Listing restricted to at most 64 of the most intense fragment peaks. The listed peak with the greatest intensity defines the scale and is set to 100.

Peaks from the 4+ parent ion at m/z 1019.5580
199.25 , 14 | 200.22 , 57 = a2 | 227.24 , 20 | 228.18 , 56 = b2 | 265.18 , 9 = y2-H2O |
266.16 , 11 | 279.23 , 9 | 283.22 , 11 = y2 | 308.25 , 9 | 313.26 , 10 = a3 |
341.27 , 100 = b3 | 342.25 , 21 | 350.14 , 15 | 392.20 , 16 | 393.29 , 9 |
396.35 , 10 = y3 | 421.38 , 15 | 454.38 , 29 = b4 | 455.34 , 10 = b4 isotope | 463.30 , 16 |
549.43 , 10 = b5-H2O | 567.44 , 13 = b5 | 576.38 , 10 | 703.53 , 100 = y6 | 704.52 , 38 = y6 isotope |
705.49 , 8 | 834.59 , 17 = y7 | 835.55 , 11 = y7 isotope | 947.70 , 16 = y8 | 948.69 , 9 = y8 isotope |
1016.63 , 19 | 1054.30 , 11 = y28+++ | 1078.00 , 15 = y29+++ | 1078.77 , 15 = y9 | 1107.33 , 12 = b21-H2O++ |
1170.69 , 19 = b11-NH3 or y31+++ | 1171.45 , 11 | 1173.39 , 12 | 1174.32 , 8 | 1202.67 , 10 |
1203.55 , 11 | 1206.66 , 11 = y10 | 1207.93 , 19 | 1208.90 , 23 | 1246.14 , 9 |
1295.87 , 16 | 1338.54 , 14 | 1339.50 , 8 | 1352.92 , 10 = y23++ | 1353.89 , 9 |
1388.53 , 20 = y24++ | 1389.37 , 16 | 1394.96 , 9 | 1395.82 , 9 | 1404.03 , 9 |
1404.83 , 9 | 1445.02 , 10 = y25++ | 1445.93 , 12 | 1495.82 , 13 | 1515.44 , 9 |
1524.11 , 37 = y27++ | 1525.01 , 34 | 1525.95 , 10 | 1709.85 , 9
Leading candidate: NLLILYDAIGTLADSVGHHLNK[Label:13C(6)15N(2)]PEYIQMLMPPLIQK[Label:13C(6)15N(2)] - 99%
Chemical formula: C174[13C]12H300N42[15N]4O51S2
Calculated monoisotopic mass: 4074.2021 Da
Bond coverage: 17 of 35
Species: Homo sapiens

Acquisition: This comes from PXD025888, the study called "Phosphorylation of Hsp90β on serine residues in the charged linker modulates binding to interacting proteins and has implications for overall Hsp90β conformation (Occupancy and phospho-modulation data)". Sample source (organism): Homo sapiens. Measurements were performed with Orbitrap Fusion as the instrument. Fragment m/z values are accurate only to about 0.5.